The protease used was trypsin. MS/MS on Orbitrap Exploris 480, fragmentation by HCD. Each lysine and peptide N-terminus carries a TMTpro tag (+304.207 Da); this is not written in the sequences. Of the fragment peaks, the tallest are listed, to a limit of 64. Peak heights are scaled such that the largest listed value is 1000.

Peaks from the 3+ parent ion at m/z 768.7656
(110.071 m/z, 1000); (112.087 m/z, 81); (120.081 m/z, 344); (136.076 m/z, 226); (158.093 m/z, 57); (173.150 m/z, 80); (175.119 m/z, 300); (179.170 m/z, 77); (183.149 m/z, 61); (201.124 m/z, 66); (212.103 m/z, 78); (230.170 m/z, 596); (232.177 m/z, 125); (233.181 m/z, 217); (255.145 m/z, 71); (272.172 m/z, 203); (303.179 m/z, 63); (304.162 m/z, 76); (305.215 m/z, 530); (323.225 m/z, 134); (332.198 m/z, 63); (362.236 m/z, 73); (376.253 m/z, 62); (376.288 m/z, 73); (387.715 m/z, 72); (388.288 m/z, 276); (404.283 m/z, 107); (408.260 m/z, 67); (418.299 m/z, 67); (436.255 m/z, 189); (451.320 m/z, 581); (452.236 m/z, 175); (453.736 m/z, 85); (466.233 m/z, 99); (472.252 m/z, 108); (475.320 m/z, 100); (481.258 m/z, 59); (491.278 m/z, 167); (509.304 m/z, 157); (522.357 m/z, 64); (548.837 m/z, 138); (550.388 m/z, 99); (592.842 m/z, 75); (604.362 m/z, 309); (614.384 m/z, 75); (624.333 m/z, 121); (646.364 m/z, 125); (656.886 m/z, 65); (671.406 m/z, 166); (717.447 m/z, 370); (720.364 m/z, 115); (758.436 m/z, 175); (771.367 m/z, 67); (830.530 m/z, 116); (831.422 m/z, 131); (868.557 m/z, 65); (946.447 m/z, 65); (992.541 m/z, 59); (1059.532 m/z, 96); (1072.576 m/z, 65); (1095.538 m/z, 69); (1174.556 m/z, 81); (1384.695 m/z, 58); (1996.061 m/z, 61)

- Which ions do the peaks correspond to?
  y1 at 451.320, y2 at 614.384, y3 at 671.406, y4 at 758.436, y6 at 992.541, y7 at 1095.538, b1 at 436.255, b2 at 868.557, b4^2 at 548.837, b6^2 at 656.886, a1 at 408.260, imm F at 120.081, imm Y at 136.076, intact tag at 305.215

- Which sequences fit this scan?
  MKVELCSFSGYK
Reliability: near certain, 99%

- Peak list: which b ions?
  b1, b2, b4 and b6.

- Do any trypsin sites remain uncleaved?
  1 (after K2).